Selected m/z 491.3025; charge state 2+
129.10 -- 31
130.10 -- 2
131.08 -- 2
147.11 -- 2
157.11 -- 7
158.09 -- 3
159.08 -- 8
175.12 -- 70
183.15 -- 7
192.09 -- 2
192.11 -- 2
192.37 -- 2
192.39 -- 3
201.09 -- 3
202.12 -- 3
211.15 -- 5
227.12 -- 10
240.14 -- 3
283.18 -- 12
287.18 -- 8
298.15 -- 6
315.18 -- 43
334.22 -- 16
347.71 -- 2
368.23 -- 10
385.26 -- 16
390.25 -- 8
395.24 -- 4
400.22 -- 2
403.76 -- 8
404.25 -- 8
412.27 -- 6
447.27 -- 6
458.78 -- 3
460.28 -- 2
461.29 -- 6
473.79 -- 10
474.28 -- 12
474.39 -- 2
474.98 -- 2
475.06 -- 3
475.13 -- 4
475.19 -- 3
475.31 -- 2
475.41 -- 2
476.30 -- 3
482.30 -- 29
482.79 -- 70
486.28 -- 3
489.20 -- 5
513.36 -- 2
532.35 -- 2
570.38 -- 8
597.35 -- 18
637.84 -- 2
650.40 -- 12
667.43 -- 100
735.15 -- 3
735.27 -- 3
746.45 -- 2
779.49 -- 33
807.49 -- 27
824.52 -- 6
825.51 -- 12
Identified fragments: 131.08 (a2), 157.11 (y1-H2O), 158.09 (y1-NH3), 159.08 (b2), 175.12 (y1), 183.15 (internal-PL-CO), 211.15 (internal-PL), 283.18 (internal-PGK), 287.18 (a3), 298.15 (b3-NH3), 315.18 (b3), 334.22 (y6++), 347.71 (b7++), 368.23 (y3-NH3), 385.26 (y3), 395.24 (b8-H2O++), 403.76 (y7-NH3++), 404.25 (b8++), 412.27 (y7++), 447.27 (y8-NH3++), 482.30 (precursor-H2O++), 482.79 (precursor-NH3++), 513.36 (y4), 570.38 (y5), 597.35 (b6), 650.40 (y6-NH3), 667.43 (y6), 779.49 (a8), 807.49 (b8)
Proposed peptide: ASRPGKPLR
Confidence in the match: strong, 90%
Modified residues: none; Molecular formula: C42H76N16O11; Share of listed intensity explained: 77%; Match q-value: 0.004; Source protein: DNA repair endonuclease XPF (ERCC4, Q92889); Residues: 596-604; Taxon: Homo sapiens; Measured neutral mass: 980.590 Da

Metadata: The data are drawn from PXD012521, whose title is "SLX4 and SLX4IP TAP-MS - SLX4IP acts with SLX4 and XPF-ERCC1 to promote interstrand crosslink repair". The specimen is from Homo sapiens. Conditions of this sample: strain: HEK293T; material: cells; treatment: untreated; extract: tandem affinity purification (streptavidin and S-protein beads). Digestion enzyme: trypsin. The fragmentation method was HCD, and the measurements were made on Q Exactive.